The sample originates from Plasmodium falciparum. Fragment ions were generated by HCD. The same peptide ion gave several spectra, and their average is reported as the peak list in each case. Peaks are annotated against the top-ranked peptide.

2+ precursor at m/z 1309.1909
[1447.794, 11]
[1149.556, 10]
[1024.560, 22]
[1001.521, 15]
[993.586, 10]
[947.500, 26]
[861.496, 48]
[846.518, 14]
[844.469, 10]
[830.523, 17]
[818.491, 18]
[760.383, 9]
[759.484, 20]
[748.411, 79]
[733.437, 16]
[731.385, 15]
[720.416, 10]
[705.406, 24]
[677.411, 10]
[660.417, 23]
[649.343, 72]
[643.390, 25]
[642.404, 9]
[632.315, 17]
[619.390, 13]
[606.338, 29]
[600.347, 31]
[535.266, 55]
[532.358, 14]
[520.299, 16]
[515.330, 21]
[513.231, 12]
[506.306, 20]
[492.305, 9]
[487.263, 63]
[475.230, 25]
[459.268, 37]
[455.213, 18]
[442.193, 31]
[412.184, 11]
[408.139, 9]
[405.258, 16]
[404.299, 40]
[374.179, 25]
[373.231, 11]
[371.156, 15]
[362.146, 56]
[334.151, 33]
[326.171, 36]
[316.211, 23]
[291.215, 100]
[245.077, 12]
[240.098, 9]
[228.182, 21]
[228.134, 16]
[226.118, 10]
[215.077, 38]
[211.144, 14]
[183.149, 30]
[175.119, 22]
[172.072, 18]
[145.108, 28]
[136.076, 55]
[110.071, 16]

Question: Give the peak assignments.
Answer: 291.22 -> y1, 405.26 -> y2, 506.31 -> y3, 619.39 -> y4, 733.44 -> y5, 846.52 -> y6, 374.18 -> b2, 487.26 -> b3, 600.35 -> b4, 760.38 -> b5, 459.27 -> a3, 145.11 -> whole tag

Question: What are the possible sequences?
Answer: [+144.1021]-DNLLC[+57.0215]QNADDLELIINLTNK[+144.1021]
Conf.: 0.99
Also possible: none

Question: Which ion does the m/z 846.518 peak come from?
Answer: Assignment for m/z 846.518: y6, i.e. the last 6 residues (INLTNK), charge 1+.

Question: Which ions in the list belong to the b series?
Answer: b2, b3, b4 and b5.

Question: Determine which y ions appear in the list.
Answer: y1, y2, y3, y4, y5 and y6.